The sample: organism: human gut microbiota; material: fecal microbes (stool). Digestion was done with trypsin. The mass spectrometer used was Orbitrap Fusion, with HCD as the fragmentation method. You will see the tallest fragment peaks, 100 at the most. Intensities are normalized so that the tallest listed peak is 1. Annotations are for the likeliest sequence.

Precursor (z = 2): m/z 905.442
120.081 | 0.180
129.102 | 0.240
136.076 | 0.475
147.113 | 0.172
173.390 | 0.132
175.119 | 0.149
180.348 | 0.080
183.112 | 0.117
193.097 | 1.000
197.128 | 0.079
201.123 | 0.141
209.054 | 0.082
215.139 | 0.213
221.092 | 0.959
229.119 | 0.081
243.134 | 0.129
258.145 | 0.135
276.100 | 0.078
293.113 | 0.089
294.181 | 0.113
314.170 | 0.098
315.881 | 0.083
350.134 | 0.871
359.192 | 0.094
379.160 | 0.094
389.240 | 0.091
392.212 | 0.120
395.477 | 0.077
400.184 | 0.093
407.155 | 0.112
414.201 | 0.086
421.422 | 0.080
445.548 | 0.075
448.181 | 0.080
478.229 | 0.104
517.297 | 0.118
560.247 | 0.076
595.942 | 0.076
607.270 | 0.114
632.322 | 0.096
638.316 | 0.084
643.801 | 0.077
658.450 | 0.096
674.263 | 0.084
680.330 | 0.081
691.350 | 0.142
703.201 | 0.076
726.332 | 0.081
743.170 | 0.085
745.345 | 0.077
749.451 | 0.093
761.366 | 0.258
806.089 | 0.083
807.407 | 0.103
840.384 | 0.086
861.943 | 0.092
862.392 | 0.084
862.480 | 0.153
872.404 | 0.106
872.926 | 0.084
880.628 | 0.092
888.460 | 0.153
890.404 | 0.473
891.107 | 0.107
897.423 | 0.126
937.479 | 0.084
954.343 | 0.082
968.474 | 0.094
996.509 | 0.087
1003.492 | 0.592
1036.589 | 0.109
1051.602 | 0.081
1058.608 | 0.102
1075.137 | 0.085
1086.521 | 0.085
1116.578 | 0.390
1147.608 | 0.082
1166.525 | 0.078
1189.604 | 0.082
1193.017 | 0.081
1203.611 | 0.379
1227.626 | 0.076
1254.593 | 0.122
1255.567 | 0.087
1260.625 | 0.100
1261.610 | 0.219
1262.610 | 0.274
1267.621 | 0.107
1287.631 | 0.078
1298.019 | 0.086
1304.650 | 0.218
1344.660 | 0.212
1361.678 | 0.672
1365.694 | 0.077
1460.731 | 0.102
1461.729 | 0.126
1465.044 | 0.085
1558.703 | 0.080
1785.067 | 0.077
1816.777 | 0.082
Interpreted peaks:
| m/z | ion |
|---|---|
| 129.102 | y1-H2O |
| 136.076 | immonium Y |
| 147.113 | y1 |
| 183.112 | internal SL-H2O |
| 193.097 | a2 |
| 201.123 | internal SL |
| 215.139 | internal LE-CO |
| 221.092 | b2 |
| 229.119 | internal EV |
| 243.134 | internal LE |
| 258.145 | y2-H2O |
| 293.113 | internal YE |
| 350.134 | b3 |
| 359.192 | internal GTSL |
| 389.240 | y3 |
| 517.297 | y4 |
| 607.270 | b6 |
| 632.322 | y5 |
| 761.366 | y6 |
| 872.404 | y7-H2O |
| 890.404 | y7 |
| 1003.492 | y8 |
| 1116.578 | y9 |
| 1203.611 | y10 |
| 1287.631 | y11-NH3 |
| 1304.650 | y11 |
| 1344.660 | y12-NH3 |
| 1361.678 | y12 |
| 1460.731 | y13 |
| 1461.729 | y13 isotope |
Suggested sequence: GYEVGTSLLEEDQLEK
Probability: 99%
Monoisotopic mass: 1808.8680 Da
Share of listed intensity explained: 56%
Backbone bonds with an ion: 13 of 15
Precursor neutral mass: 1808.869 Da